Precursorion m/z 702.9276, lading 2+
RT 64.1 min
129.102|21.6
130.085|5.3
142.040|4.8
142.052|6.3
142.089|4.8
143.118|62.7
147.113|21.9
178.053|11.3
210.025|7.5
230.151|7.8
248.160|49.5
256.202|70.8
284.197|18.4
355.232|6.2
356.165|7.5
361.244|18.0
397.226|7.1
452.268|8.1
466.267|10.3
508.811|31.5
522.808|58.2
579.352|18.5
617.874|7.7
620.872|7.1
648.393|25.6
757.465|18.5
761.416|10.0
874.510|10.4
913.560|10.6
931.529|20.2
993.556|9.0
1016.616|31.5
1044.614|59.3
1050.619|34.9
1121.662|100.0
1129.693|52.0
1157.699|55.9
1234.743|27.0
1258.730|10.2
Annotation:
m/z 147.113: y1 +K
m/z 248.160: y2 +T
m/z 361.244: y3 +I
m/z 757.465: y6 +PWL
m/z 913.560: y7 +R
m/z 1050.619: y8 +H
m/z 1121.662: y9 +A
m/z 1234.743: y10 +L
m/z 617.874: y10++
m/z 284.197: b2 +[+57.0215]-LL
m/z 355.232: b3 +A
m/z 648.393: b5 +HR
m/z 931.529: b7 +PW
m/z 466.267: b7++
m/z 1044.614: b8 +L
m/z 522.808: b8++
m/z 1157.699: b9 +I
m/z 579.352: b9++
m/z 1258.730: b10 +T
m/z 129.102: y1-H2O
m/z 130.085: y1-NH3
m/z 230.151: y2-H2O
m/z 620.872: b10-H2O++
m/z 143.118: a1
m/z 256.202: a2
m/z 1016.616: a8
m/z 1129.693: a9
m/z 397.226: internal-PWL
Peptide candidates: {"[+57.0215]-LLAHRPWLITK": "highly likely, 90%"}
Formula: C67H109N19O14; Precursor mass error: +0.4 ppm; Explained intensity: 88%

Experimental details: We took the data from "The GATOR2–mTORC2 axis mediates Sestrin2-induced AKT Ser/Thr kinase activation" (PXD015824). The sample material stems from Homo sapiens. The sample: strain: HepG2; material: cell lysate; extract: anti-Flag pull-down; time: 24 h after adenovirus. Protease used: trypsin. Measured on Orbitrap Fusion (HCD).